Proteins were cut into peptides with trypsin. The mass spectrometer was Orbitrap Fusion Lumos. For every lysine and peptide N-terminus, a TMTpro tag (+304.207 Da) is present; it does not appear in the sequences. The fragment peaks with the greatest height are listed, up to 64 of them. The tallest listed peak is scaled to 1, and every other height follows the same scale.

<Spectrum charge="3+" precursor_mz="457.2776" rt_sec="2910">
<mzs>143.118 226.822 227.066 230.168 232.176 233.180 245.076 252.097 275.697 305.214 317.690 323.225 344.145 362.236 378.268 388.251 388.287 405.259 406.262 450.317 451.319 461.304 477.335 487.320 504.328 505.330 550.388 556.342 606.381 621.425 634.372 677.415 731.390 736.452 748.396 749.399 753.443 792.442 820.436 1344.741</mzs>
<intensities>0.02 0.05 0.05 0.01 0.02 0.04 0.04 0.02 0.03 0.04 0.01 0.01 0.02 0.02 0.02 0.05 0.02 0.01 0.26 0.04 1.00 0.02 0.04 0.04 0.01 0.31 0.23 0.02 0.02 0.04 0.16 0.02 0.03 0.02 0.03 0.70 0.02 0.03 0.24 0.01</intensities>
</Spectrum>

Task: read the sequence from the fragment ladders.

For the precursor at m/z 457.2776 in charge state 3+, the neutral mass is 1368.811 Da.

y ladder, read from the C-terminal end, beginning with water plus a proton (19.018):
y1 451.319: +432.301 = K(+304.21)
y2 550.388: +99.069 = V
y3 621.425: +71.037 = A
y4 736.452: +115.027 = D
Going from the last y ion to the whole peptide (MH+): 633.37 = residues left unassigned

b series, N-terminal residue first, counted from a proton (1.007):
b1 406.262: +405.255 = T with the terminal +304.21
b2 505.330: +99.068 = V
b3 634.372: +129.042 = E
b4 749.399: +115.027 = D
b5 820.436: +71.037 = A
The whole peptide (MH+ - H2O) lies 531.37 above the last b ion, matching possibly K(+304.21) + V (order not shown)

With a calculated mass of 1368.811 Da, TVEDAVK is the matched peptide.

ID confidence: 99%
Ion assignments: y(1) (451.319) | y(2) (550.388) | y(2)^2 (275.697) | y(3) (621.425) | y(4) (736.452) | b(1) (406.262) | b(2) (505.330) | b(3) (634.372) | b(4) (749.399) | b(5) (820.436) | b(2)-H2O (487.320) | b(4)-H2O (731.390) | a(1) (378.268) | a(2) (477.335) | a(3) (606.381) | a(5) (792.442) | int. ED-H2O (227.066) | int. ED (245.076) | int. VED (344.145) | tag ion (305.214)